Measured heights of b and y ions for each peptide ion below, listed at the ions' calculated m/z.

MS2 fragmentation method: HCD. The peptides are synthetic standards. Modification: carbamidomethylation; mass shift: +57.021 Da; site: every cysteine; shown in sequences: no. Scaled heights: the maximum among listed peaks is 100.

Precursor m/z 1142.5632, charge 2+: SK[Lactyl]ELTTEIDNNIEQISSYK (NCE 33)
147.1128 : 15% [y1]
288.1554 : 84% [b2]
310.1761 : 25% [y2]
397.2082 : 25% [y3]
417.1980 : 100% [b3]
484.2402 : 39% [y4]
530.2820 : 19% [b4]
597.3243 : 22% [y5]
725.3828 : 14% [y6]
844.4047 : 5% [b14^2+]
854.4254 : 25% [y7]
1081.5524 : 7% [y9]
1195.5953 : 10% [y10]
1310.6223 : 25% [y11]
1423.7063 : 16% [y12]
1552.7489 : 9% [y13]
1653.7966 : 8% [y14]

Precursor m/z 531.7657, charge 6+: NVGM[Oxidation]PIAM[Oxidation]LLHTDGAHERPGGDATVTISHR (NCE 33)
175.1190 : 35% [y1]
200.1086 : 6% [y3^2+]
214.1186 : 37% [b2]
256.6506 : 8% [y4^2+]
271.1401 : 16% [b3]
307.1745 : 20% [y5^2+]
312.1779 : 13% [y2]
356.7086 : 6% [y6^2+]
399.2099 : 80% [y3]
407.2325 : 2% [y7^2+]
418.1755 : 14% [b4]
442.7511 : 3% [y8^2+]
456.2444 : 3% [y13^3+]
512.2939 : 54% [y4]
544.9449 : 4% [y15^3+]
564.2728 : 2% [b16^3+]
587.6311 : 6% [y17^3+]
613.3416 : 100% [y5]
625.9734 : 3% [y18^3+]
628.3123 : 2% [b6]
659.6559 : 8% [y19^3+]
683.8629 : 4% [y13^2+]
699.3494 : 13% [b7]
705.3422 : 17% [y20^3+]
712.4100 : 18% [y6]
713.3469 : 6% [b13^2+]
743.0369 : 6% [y21^3+]
748.3842 : 5% [y14^2+]
780.7316 : 9% [y22^3+]
813.4577 : 3% [y7]
816.9137 : 5% [y15^2+]
829.7434 : 4% [y23^3+]
853.4225 : 39% [y24^3+]
880.9430 : 12% [y17^2+]
884.4948 : 8% [y8]
891.1171 : 9% [y25^3+]
938.4564 : 10% [y18^2+]
988.4775 : 2% [b18^2+]
988.9803 : 16% [y19^2+]
1057.5098 : 9% [y20^2+]
1114.0518 : 2% [y21^2+]

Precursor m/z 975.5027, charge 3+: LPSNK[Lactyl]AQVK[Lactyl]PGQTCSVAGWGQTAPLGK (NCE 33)
147.1128 : 5% [y1]
159.1128 : 1% [y3^2+]
204.1343 : 26% [y2]
211.1441 : 5% [b2]
298.1761 : 2% [b3]
317.2183 : 8% [y3]
342.1898 : 1% [b6^2+]
406.2191 : 1% [b7^2+]
412.2191 : 5% [b4]
414.2711 : 100% [y4]
485.3082 : 17% [y5]
555.8113 : 1% [b9^2+]
586.3559 : 14% [y6]
612.3351 : 10% [b5]
683.3723 : 9% [b6]
714.4145 : 4% [y7]
747.4016 : 3% [b13^2+]
771.4359 : 32% [y8]
811.4308 : 15% [b7]
910.4993 : 28% [b8]
957.5153 : 12% [y9]
1014.5367 : 40% [y10]
1085.5739 : 36% [y11]
1110.6154 : 47% [b9]
1184.6422 : 7% [y12]
1207.6681 : 1% [b10]
1264.6896 : 1% [b11]
1271.6743 : 9% [y13]
1392.7482 : 3% [b12]
1493.7958 : 1% [b13]

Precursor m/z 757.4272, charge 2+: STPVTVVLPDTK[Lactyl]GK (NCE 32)
147.1128 : 12% [y1]
189.0870 : 6% [b2]
204.1343 : 5% [y2]
286.1397 : 10% [b3]
385.2082 : 5% [b4]
404.2504 : 12% [y3]
465.2687 : 1% [y8^2+]
486.2558 : 9% [b5]
505.2980 : 24% [y4]
620.3250 : 3% [y5]
663.3874 : 7% [y12^2+]
684.3926 : 1% [b7]
713.9112 : 1% [y13^2+]
717.3777 : 100% [y6]
830.4618 : 58% [y7]
929.5302 : 68% [y8]
1028.5986 : 34% [y9]
1129.6464 : 38% [y10]
1228.7147 : 3% [y11]
1325.7675 : 2% [y12]

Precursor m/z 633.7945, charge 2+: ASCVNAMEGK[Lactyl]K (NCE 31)
147.1128 : 38% [y1]
159.0764 : 32% [b2]
347.2289 : 16% [y2]
368.1889 : 5% [y6^2+]
404.2504 : 28% [y3]
532.2184 : 4% [b5]
533.2930 : 24% [y4]
664.3334 : 36% [y5]
735.3705 : 19% [y6]
849.4135 : 100% [y7]
948.4819 : 51% [y8]

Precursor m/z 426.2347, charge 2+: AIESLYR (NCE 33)
175.1190 : 43% [y1]
185.1284 : 18% [b2]
338.1823 : 12% [y2]
451.2664 : 6% [y3]
538.2984 : 39% [y4]
667.3409 : 100% [y5]
780.4250 : 3% [y6]

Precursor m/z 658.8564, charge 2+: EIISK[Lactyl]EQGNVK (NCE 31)
147.1128 : 19% [y1]
243.1339 : 76% [b2]
246.1812 : 7% [y2]
356.2180 : 12% [b3]
360.2242 : 8% [y3]
417.2456 : 18% [y4]
437.7351 : 7% [y7^2+]
443.2500 : 2% [b4]
481.2511 : 8% [y8^2+]
537.7931 : 4% [y9^2+]
545.3042 : 21% [y5]
674.3468 : 64% [y6]
772.4087 : 1% [b6]
874.4629 : 35% [y7]
961.4949 : 100% [y8]
1071.5317 : 1% [b9]
1074.5790 : 45% [y9]

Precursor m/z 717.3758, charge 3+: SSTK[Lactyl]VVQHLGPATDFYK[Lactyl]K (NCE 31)
147.1128 : 90% [y1]
175.0713 : 56% [b2]
276.1190 : 71% [b3]
288.1554 : 7% [b5^2+]
329.1840 : 51% [y4^2+]
347.2289 : 51% [y2]
470.2484 : 18% [b8^2+]
476.2351 : 70% [b4]
510.2922 : 43% [y3]
521.2662 : 40% [y8^2+]
526.7904 : 8% [b9^2+]
575.3035 : 43% [b5]
657.3607 : 51% [y4]
674.8484 : 4% [y11^2+]
788.4119 : 73% [y13^2+]
802.4305 : 14% [b7]
837.9461 : 73% [y14^2+]
873.4352 : 57% [y6]
938.0042 : 71% [y15^2+]
939.4894 : 8% [b8]
988.5280 : 3% [y16^2+]
1041.5251 : 42% [y8]
1098.5466 : 100% [y9]
1109.5950 : 15% [b10]
1211.6306 : 23% [y10]
1348.6896 : 10% [y11]